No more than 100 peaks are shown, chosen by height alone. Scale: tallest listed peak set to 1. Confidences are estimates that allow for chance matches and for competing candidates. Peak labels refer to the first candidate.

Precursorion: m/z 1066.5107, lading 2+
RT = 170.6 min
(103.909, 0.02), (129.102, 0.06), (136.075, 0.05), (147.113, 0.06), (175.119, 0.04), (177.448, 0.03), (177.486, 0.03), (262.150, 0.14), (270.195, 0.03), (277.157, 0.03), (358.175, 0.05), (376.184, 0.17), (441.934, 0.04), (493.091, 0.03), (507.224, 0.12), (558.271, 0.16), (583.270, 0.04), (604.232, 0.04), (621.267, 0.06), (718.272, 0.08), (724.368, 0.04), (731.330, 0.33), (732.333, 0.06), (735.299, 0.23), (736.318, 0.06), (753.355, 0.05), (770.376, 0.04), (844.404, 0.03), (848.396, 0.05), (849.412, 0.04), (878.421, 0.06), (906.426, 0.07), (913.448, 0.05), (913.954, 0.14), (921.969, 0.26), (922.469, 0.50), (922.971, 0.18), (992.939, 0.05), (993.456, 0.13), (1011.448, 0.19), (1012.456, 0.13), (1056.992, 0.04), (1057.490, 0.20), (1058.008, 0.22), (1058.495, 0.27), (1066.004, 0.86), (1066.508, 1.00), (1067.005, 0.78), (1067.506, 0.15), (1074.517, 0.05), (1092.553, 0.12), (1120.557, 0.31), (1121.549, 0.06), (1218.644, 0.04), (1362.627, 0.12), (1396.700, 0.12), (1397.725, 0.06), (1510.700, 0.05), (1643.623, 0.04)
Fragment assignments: y1-H2O (129.10), imm(Y) (136.08), y1 (147.11), internal IR (270.20), internal IY (277.16), y3-H2O (358.18), y3 (376.18), y4 (507.22), y5-NH3 (604.23), y5 (621.27), y6-NH3 (718.27), y6 (735.30), b6 (770.38), y7 (848.40), y15-NH3²⁺ (913.45), y15²⁺ (921.97), y15²⁺ isotope (922.47), y15²⁺ 2nd isotope (922.97), b16²⁺ (993.46), y8 (1011.45), y8 isotope (1012.46), parent-H2O²⁺ (1057.49), parent-NH3²⁺ (1058.01), parent²⁺ (1066.51), parent²⁺ isotope (1067.01), parent²⁺ 2nd isotope (1067.51), y11 (1362.63), b11 (1397.73)
First choice: [+43.0058]-MDIRPNHTIYINNMNDK
Est. probability: 90%
Elemental formula: C89H142N28O29S2
Monoisotopic mass: 2130.9939 Da
Share of listed intensity explained: 60%
From protein: U2 small nuclear ribonucleoprotein B'' (SNRPB2, P08579)
Position in protein: 1-17

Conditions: The sample comes from Homo sapiens. The sample: material: cell line; strain: PEO1. Proteins were proteolysed with trypsin. Fragmentation type: HCD.